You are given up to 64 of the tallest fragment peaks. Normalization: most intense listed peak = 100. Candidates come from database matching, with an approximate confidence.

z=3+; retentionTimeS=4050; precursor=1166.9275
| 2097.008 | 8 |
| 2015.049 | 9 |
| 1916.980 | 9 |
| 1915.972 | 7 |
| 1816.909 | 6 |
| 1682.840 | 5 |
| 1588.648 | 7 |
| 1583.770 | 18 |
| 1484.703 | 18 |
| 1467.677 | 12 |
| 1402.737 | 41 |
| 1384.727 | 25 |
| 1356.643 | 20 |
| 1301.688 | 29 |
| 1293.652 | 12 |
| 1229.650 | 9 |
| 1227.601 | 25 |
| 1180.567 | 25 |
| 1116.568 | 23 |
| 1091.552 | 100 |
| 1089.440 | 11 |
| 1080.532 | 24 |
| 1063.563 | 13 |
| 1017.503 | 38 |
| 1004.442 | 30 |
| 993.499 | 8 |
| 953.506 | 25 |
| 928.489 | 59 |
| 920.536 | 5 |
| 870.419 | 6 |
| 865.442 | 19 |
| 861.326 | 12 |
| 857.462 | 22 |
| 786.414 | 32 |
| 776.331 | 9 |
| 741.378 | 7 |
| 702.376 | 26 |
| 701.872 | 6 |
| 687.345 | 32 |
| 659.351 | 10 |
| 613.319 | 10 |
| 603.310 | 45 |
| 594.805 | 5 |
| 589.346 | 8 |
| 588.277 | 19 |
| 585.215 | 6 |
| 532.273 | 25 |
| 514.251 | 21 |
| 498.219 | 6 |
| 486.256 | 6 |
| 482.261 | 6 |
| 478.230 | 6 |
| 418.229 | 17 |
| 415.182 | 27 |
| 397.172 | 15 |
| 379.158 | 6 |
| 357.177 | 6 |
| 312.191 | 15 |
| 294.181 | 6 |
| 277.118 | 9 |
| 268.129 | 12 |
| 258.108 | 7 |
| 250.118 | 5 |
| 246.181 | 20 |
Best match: (-17.03)-QIEPHVVAAYPITPSTEVVQEFSQYVANGDVK, probability 99%
Modified residues: cyclisation to pyroglutamate on the N-terminus | Monoisotopic mass: 3497.7355 Da | Intensity explained: 72% | Order not fixed by the main ion series: Q1-H5, P14-E17, G29-D30, V31-K32
Matched peaks: y2 at 246.181, QE internal at 258.108, EF internal at 277.118, PIT-H2O internal at 294.181, PIT internal at 312.191, VQE internal at 357.177, SQY internal at 379.158, PSTE internal at 415.182, y4 at 418.229, SQYV internal at 478.230, PSTEV internal at 514.251, y5 at 532.273, b5 at 588.277, b11²⁺ at 594.805, y6 at 603.310, PSTEVV internal at 613.319, a6 at 659.351, b6 at 687.345, b13²⁺ at 701.872, y7 at 702.376, b7 at 786.414, y8 at 865.442, b9 at 928.489, y9 at 993.499, a10 at 1063.563, y10 at 1080.532, b10 at 1091.552, y11 at 1227.601, b12 at 1301.688, y12 at 1356.643, b13-H2O at 1384.727, b13 at 1402.737, y13-NH3 at 1467.677, y13 at 1484.703, y14 at 1583.770, y15 at 1682.840, b17 at 1816.909, b18 at 1915.972, b18 13C at 1916.980, b19 at 2015.049, y19 at 2097.008

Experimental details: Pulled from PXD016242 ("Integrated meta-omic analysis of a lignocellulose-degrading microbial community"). The sample: organism: SEM1b microbial consortium (Ruminiclostridium thermocellum, Coprothermobacter proteolyticus, Methanothermobacter thermautotrophicus and others); material: cells from culture; medium: spruce cellulose medium; time: 23 h. Proteolysis: trypsin. Acquisition details: instrument Q Exactive, fragmentation HCD.